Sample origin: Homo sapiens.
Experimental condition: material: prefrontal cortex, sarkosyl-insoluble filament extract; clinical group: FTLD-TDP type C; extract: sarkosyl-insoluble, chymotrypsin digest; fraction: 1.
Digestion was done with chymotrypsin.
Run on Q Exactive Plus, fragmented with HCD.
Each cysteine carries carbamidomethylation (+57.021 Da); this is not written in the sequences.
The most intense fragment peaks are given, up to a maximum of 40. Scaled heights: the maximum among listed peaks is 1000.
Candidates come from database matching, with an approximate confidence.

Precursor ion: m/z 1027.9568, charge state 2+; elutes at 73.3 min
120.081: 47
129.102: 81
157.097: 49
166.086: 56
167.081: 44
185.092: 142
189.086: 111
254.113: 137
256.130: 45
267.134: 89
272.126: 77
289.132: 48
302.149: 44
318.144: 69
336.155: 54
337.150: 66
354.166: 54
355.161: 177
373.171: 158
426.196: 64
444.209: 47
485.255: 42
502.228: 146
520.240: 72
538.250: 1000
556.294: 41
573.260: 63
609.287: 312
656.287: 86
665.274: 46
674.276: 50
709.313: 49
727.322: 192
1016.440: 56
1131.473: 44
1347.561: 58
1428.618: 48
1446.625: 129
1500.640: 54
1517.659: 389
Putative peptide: KCPVAMEEADDTVAPSSTF
Posterior probability: 99%
Modifications: only the fixed ones | Chemical formula: C86H135N21O33S2 | Theoretical neutral mass: 2053.8973 Da | Intensity explained: 76% | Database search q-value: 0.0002 | Protein: Beta-arrestin-1 (ARRB1, P49407) | Location: 250-268 | Protein's organism: Homo sapiens | Observed mass: 2053.899 Da | Order taken from the database: K1-C2, P3-V4, M6-A9, D11-T12, P15-S16
Annotated peaks: imm F (120.081), internal PS-CO (157.097), y1 (166.086), internal PS-H2O (167.081), internal PS (185.092), internal ST (189.086), internal PSS-H2O (254.113), internal APS (256.130), y2 (267.134), internal PSS (272.126), b2 (289.132), y3-H2O (336.155), y3 (354.166), internal PSST (373.171), b4 (485.255), y5-H2O (520.240), y5 (538.250), b5 (556.294), y6 (609.287), b12-H2O²⁺ (665.274), b12²⁺ (674.276), b9 (1016.440), b10 (1131.473), b12 (1347.561), b13-H2O (1428.618), b13 (1446.625), b14-NH3 (1500.640), b14 (1517.659)